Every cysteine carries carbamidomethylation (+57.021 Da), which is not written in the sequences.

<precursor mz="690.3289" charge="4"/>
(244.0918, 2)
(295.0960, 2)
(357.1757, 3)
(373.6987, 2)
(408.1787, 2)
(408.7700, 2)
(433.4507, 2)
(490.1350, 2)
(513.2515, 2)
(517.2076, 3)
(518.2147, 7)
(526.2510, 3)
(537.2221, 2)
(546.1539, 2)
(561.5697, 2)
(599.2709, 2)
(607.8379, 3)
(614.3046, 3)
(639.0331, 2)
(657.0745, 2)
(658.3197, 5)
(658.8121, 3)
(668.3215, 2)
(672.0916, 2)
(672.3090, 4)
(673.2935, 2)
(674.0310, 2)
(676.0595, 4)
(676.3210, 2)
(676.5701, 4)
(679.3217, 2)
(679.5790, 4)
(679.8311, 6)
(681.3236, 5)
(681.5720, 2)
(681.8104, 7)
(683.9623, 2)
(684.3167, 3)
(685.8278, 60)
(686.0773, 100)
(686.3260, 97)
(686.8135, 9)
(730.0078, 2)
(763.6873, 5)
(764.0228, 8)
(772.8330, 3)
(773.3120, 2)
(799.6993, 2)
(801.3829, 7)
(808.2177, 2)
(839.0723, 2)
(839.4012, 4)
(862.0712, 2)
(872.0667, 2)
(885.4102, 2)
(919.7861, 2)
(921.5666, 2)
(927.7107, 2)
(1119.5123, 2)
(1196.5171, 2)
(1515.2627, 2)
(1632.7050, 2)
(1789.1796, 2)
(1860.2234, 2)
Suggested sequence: ENLITHQKIHTGEKPYECSECGK
Conf.: fairly high
Other contenders: none
Monoisotopic mass: 2757.2850 Da; Precursor mass error: +0.5 ppm; Share of listed intensity explained: 69%; Measured neutral mass: 2757.286 Da
Identified fragments:
mz,ion
772.8330,y13^2+
684.3167,y17^3+
730.0078,y18^3+ +H
763.6873,y19^3+ +T
801.3829,y20^3+ +I
839.0723,y21^3+ +L
244.0918,b2 +EN
357.1757,b3 +L
607.8379,b10^2+
685.8278,precursor-H2O^4+
686.0773,precursor-NH3^4+
686.3260,precursor-NH3^4+ isotope
764.0228,y19^3+ isotope
839.4012,y21^3+ isotope

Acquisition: Sample details: run type: standard. Fragmentation was done with HCD. The sample consists of synthetic peptides.